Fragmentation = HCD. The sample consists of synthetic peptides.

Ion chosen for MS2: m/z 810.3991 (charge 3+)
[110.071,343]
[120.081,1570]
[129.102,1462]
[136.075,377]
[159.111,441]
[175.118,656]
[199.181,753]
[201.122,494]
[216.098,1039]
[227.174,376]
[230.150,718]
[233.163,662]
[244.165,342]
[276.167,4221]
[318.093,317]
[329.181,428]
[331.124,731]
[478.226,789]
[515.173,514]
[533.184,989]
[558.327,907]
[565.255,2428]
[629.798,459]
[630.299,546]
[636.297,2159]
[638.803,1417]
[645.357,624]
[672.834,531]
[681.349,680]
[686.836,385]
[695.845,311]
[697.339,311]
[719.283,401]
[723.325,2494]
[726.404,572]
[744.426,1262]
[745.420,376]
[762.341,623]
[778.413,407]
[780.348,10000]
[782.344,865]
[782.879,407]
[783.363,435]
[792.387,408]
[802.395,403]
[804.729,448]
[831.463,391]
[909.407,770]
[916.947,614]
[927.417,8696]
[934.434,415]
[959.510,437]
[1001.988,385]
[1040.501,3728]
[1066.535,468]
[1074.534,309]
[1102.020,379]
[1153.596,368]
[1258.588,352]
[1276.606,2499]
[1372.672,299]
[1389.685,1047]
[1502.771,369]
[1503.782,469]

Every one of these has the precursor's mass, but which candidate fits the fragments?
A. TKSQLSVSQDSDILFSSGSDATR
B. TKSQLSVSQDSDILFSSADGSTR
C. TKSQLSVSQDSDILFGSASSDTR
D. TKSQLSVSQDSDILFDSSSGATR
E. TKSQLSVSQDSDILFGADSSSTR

C; TKSQLSVSQDSDILFGSASSDTR.

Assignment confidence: confident, 98%
Marked peaks:
120.081 → imm. F
175.118 → y1
199.181 → internal-IL-28
201.122 → internal-LS
216.098 → internal-SQ
227.174 → internal-IL
230.150 → b2
276.167 → y2
318.093 → internal-DSD
329.181 → internal-SQL
331.124 → internal-SQD
478.226 → y4
558.327 → b5
565.255 → y5
629.798 → b12-18^2+
630.299 → b12-17^2+
636.297 → y6
638.803 → b12^2+
645.357 → b6
686.836 → b13-17^2+
723.325 → y7
744.426 → b7
762.341 → y8-18
780.348 → y8
804.729 → precursor-17^3+
831.463 → b8
909.407 → y9-18
927.417 → y9
959.510 → b9
1040.501 → y10
1074.534 → b10
1153.596 → y11
1258.588 → b12-18
1276.606 → b12
1372.672 → b13-17
1389.685 → b13
1502.771 → b14
1503.782 → b14 13C